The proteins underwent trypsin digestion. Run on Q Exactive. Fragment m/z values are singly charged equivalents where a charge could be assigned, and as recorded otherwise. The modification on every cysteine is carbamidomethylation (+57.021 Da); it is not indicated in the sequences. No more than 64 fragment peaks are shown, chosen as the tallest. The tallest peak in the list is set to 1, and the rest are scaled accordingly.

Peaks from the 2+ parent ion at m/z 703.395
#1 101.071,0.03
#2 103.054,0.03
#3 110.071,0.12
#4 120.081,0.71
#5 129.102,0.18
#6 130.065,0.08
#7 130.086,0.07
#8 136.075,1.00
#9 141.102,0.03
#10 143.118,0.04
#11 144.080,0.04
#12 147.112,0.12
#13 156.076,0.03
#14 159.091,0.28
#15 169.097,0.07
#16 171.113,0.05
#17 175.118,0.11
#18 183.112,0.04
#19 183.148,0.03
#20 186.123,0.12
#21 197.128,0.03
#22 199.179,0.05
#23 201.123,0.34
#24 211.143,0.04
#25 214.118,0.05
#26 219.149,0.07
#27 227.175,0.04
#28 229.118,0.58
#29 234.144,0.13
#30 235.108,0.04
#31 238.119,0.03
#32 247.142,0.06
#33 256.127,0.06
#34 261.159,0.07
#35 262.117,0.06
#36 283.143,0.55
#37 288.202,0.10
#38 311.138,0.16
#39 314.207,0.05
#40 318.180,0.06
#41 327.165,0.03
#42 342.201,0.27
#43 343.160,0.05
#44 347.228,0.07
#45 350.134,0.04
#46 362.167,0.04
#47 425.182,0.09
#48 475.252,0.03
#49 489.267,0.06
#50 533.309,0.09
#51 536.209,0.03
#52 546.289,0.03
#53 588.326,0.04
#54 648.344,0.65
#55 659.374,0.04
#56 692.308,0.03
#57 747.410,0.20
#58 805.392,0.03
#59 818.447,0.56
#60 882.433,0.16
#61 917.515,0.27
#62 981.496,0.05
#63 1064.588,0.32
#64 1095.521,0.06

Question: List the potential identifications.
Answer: DLIFVAVPSAAFR - 0.99

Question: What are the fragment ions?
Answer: imm. F 120.081, VA-CO internal 143.118, VA internal 171.113, y1 175.118, VP internal 197.128, LI-CO internal 199.179, a2 201.123, FV-CO internal 219.149, LI internal 227.175, b2 229.118, PSA-H2O internal 238.119, FV internal 247.142, PSA internal 256.127, IF internal 261.159, a3 314.207, FVA internal 318.180, PSAA internal 327.165, b3 342.201, b4 489.267, y6 648.344, b6 659.374, y7 747.410, y8 818.447, y9 917.515, y10 1064.588

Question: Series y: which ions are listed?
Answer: y1, y6, y7, y8, y9 and y10.

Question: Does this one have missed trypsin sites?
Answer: Zero.